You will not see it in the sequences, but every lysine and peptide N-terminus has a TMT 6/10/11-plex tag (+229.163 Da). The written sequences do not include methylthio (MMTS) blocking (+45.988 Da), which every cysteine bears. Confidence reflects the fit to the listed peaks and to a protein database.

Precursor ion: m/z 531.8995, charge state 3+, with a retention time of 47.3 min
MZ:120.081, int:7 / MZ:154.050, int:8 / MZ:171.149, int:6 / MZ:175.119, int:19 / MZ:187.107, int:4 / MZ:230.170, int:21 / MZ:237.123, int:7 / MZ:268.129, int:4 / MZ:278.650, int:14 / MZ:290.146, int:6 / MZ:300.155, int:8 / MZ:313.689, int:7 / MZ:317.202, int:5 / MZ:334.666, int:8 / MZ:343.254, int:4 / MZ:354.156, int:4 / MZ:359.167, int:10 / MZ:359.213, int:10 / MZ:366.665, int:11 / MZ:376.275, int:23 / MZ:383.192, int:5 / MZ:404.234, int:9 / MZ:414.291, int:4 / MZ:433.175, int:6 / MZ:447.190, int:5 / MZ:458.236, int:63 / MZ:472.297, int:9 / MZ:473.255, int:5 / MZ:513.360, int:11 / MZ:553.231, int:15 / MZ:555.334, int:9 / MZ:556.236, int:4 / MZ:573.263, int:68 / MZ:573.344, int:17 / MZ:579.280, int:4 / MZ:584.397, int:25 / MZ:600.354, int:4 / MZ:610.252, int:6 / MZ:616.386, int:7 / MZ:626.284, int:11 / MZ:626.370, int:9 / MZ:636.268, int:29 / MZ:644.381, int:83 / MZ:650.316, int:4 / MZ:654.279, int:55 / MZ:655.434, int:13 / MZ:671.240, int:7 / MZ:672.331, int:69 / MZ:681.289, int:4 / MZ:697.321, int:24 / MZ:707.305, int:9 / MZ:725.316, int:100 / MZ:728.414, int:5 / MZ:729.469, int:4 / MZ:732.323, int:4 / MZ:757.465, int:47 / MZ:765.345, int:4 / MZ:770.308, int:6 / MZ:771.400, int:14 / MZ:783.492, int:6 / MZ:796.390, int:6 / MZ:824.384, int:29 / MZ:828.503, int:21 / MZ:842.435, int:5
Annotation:
175.119  y1+ +R
290.146  y2+ +D
671.240  y5+ +DVS[+79.9663]
770.308  y6+ +V
317.202  b1+ +S
404.234  b2+ +S
553.231  b3+ +C
654.279  b4+ +T
725.316  b5+ +A
824.384  b6+ +V
359.167  y3-H3PO4+
458.236  y4-H3PO4+
573.263  y5-H3PO4+
672.331  y6-H3PO4+
771.400  y7-H3PO4+
842.435  y8-H3PO4+
636.268  b4-H2O+
707.305  b5-H2O+
626.284  a4+
697.321  a5+
796.390  a6+
230.170  cleaved tag
Leading candidate: SSCTAVVDVS[+79.9663]DR
Probability: 0.99
Molecular formula: C57[13C]4H106N16[15N]O26PS2 | Calculated monoisotopic mass: 1592.6778 Da | Error: -0.7 ppm | Matched intensity: 56% | Bonds covered: 9 of 11 | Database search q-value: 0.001 | From protein: Titin (Ttn, A2ASS6) | Protein positions: 6673-6684 | Observed mass: 1592.677 Da

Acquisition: The sample originates from Mus musculus. Experimental condition: strain: C57BL/6J; material: quadriceps muscle; extract: TiO2 phosphopeptide enrichment (acetyl-lysine flow-through); sex: male; mixed groups: young, aged, aged + Corylin, pooled reference. Cleaved with trypsin. Tandem mass spectra were obtained on Orbitrap Fusion Lumos.